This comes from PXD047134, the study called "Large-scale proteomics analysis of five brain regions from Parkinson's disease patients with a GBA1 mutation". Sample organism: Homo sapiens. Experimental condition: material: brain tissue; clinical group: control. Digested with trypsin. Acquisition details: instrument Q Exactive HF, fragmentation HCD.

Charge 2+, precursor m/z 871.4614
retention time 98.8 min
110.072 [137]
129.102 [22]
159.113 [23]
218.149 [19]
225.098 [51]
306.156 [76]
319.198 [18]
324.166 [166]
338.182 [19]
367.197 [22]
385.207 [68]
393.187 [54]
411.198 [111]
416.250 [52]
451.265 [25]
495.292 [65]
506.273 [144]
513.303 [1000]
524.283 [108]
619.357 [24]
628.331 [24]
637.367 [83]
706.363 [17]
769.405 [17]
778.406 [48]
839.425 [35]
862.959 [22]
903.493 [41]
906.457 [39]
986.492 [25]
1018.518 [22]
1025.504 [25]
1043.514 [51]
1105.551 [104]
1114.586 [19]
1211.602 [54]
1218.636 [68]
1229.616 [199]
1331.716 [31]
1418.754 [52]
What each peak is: 218.149 y_2 +AK, 319.198 y_3 +T, 416.250 y_4 +P, 513.303 y_5 +P, 628.331 y_6 +D, 903.493 y_8 +FK, 1018.518 y_9 +D, 1105.551 y_10 +S, 1218.636 y_11 +I, 1331.716 y_12 +L, 1418.754 y_13 +S, 778.406 y_14++ +H, 324.166 b_3 +SVH, 411.198 b_4 +S, 524.283 b_5 +L, 637.367 b_6 +I, 839.425 b_8 +SD, 986.492 b_9 +F, 1114.586 b_10 +K, 1229.616 b_11 +D, 129.102 y_1-H2O, 495.292 y_5-H2O, 769.405 y_14-H2O++, 306.156 b_3-H2O, 393.187 b_4-H2O, 506.273 b_5-H2O, 619.357 b_6-H2O, 1211.602 b_11-H2O, 159.113 a_2, 225.098 internal HS, 338.182 internal HSL, 367.197 internal PPTA, 451.265 internal HSLI, 110.072 immonium H
Putative peptide: SVHSLISDFKDPPTAK
Posterior probability: 99%
Close rivals: n/a
Elemental formula: C78H124N20O25
Monoisotopic mass: 1740.9046 Da
Bonds covered: 13 of 15
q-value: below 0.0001
Neutral mass: 1740.908 Da